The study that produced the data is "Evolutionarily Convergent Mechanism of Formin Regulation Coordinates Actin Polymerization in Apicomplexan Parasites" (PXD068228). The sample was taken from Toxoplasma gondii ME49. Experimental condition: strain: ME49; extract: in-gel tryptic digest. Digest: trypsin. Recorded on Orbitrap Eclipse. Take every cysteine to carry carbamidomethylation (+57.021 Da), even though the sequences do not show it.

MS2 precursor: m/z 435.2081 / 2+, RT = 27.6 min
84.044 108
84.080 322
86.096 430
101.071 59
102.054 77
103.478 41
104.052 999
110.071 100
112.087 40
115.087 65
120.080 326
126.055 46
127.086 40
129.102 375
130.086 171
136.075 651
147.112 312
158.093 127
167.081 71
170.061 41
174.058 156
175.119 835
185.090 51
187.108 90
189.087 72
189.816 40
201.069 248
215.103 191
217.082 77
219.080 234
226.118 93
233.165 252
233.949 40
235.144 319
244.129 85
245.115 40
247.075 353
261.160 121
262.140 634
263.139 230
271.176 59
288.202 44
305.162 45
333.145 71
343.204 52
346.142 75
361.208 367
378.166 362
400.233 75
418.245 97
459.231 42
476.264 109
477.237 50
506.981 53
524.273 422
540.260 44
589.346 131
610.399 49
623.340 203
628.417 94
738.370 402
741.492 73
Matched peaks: 147.112 y1; 262.140 y2; 361.208 y3; 524.273 y4; 623.340 y5; 738.370 y6; 247.075 b2; 346.142 b3; 129.102 y1-H2O; 130.086 y1-NH3; 244.129 y2-H2O; 245.115 y2-NH3; 219.080 a2; 187.108 internal DV-CO; 215.103 internal DV; 235.144 internal VY-CO; 263.139 internal VY; 378.166 internal DVY; 477.237 internal DVYV; 84.080 immonium K-NH3; 104.052 immonium M; 136.075 immonium Y
Peptide: MDVYVDK, 99%
Elemental formula: C38H60N8O13S
Matched intensity: 60%
Cleavages seen: 6 of 6
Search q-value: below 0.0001
From protein: Fumarate hydratase (TGME49_267330, S8EVV6)
Residues: 680-686
Neutral mass: 868.402 Da
Order not fixed by the main ion series: none